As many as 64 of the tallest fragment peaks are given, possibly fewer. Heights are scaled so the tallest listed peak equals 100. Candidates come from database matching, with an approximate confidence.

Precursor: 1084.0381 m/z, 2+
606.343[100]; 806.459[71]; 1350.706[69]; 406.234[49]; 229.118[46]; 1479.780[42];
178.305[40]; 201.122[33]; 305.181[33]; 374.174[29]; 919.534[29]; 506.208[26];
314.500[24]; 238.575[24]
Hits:
1. VETGSQSGAGTDASISISLTGTK (very likely, 90%)
Modifications: none | Elemental formula: C88H151N25O38 | Precursor error: -1.6 ppm | Intensity explained: 57% | Cleavages seen: 5 of 22 | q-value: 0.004 | Order not fixed by the main ion series: V1-E2, T3-A9, G10-I15, S16-I17, S18-T20, G21-K23
Ion assignments: {"201.122": "a2+", "229.118": "b2+", "305.181": "y3+", "606.343": "y6+", "806.459": "y8+", "1350.706": "y14+"}

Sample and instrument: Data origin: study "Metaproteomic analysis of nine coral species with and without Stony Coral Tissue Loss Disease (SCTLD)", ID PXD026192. The sample: organism: Dichocoenia stokesii; material: coral nubbin (tissue with skeleton). The proteins were cleaved with trypsin. MS instrument: Orbitrap Fusion Lumos.